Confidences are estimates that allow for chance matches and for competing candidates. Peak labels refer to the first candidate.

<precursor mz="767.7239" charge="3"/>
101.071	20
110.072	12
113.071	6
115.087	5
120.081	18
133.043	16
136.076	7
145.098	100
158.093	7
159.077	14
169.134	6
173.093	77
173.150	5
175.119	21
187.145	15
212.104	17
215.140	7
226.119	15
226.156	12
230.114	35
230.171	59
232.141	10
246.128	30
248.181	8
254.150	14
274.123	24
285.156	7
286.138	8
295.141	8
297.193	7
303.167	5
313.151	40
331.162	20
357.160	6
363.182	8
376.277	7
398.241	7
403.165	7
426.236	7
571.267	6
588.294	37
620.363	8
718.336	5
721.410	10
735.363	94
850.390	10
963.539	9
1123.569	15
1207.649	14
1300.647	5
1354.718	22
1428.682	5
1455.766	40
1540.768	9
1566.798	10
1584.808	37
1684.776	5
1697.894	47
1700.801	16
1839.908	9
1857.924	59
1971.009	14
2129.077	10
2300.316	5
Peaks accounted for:
175.12,y1
232.14,y2
363.18,y3
588.29,y5
735.36,y6
850.39,y7
1207.65,y8
1354.72,y9
1455.77,y10
1584.81,y11
1697.89,y12
1857.92,y13
1971.01,y14
2129.08,y16
173.09,b2
230.11,b3
331.16,b4
1566.80,b12
158.09,y1-NH3
571.27,y5-NH3
286.14,y5-NH3++
718.34,y6-NH3
1839.91,y13-H2O
212.10,b3-H2O
313.15,b4-H2O
426.24,b5-H2O
145.10,a2
303.17,a4
159.08,int(GT)
187.15,int(TI-CO)
215.14,int(TI)
226.12,int(PQ)
246.13,int(IC(cam)-CO)
274.12,int(IC(cam))
357.16,int(PQM)
403.17,int(C(cam)LE)
620.36,int(FK(tmt)D)
721.41,int(TFK(tmt)D)
101.07,imm. Q
120.08,imm. F
133.04,imm. C(cam)
230.17,intact tag
Likeliest peptide: TAGTIC(cam)LETFK(tmt)DFPQMGR
Conf.: 99%
Mods: carbamidomethylation on C6 and a TMT 6/10/11-plex tag on K11
Monoisotopic mass: 2300.1496 Da
Explained intensity: 85%
Bonds covered: 15 of 17
Stretches of unproven order: T1-A2, P14-Q15

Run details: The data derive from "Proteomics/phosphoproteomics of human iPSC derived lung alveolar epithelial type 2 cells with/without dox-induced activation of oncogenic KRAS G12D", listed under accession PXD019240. Organism of origin: Homo sapiens. The sample: strain: iPSC line with NKX2-1 GFP and SFTPC tdTomato reporters; material: iPSC-derived alveolar epithelial type 2 cells; genotype: doxycycline-inducible KRAS G12D in AAVS1; extract: whole proteome; tmt mix: doxycycline vs vehicle. The protease used was trypsin. Recorded on Q Exactive HF-X. Charge deconvolution was applied to those fragments whose charge was readable.